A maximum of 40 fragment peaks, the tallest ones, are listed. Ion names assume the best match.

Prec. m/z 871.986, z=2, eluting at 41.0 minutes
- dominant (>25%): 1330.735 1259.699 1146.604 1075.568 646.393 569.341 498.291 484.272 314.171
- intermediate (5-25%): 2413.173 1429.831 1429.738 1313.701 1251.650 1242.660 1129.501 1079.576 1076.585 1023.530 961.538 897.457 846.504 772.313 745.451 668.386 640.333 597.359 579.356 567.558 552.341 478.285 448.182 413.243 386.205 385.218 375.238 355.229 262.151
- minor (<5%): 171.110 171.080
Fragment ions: 262.151 is y2 +SR | 375.238 is y3 +L | 646.393 is y6 +GTL | 745.451 is y7 +V | 846.504 is y8 +T | 961.538 is y9 +D | 1075.568 is y10 +N | 1146.604 is y11 +A | 1259.699 is y12 +L | 1330.735 is y13 +A | 314.171 is b3 +VDV | 413.243 is b4 +V | 484.272 is b5 +A | 597.359 is b6 +L | 668.386 is b7 +A | 897.457 is b9 +ND | 1242.660 is y12-NH3 | 1313.701 is y13-NH3 | 579.356 is b6-H2O | 1079.576 is b11-H2O
Call: VDVVALANDTVGTLLSR
Assignment confidence: 99%
Cleavages seen: 11 of 16
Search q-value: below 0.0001
Observed mass: 1741.957 Da
Stretches of unproven order: V1-V3, G12-L14, S16-R17

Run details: Sample conditions: organism: Schwanniomyces etchellsii; strain: CECT 11406; material: yeast cells. Digestion was done with trypsin. Measurements were performed with TripleTOF 6600+ as the instrument.